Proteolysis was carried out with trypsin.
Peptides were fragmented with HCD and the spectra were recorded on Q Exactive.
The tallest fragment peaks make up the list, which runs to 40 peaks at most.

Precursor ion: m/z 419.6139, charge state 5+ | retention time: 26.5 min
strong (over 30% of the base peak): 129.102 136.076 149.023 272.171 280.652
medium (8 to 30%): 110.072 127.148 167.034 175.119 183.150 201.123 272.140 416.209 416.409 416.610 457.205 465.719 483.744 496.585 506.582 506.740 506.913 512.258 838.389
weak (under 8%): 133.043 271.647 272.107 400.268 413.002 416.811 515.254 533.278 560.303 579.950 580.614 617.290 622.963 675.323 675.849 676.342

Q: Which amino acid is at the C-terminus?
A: R (arginine).

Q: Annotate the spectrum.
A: {"imm H": 110.072, "imm C(cam)": 133.043, "imm Y": 136.076, "y1": 175.119, "y4-NH3(2+)": 272.140, "y2": 272.171, "y4(2+)": 280.652, "y3": 400.268, "p-NH3(5+)": 416.209, "p-NH3(5+) M+1": 416.409, "p-NH3(5+) M+2": 416.610, "p-NH3(5+) M+3": 416.811, "b8-NH3(2+)": 457.205, "b8(2+)": 465.719, "y7(2+)": 483.744, "y12(3+)": 496.585, "b9-NH3(2+)": 506.740, "b13(3+)": 512.258, "b9(2+)": 515.254, "y8(2+)": 533.278, "y14(3+)": 579.950, "y15(3+)": 622.963, "y5": 675.323, "y11(2+)": 675.849, "y6": 838.389}

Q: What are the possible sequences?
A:
* KVEYSHGEVVKYDC(+57.02)KPR, very high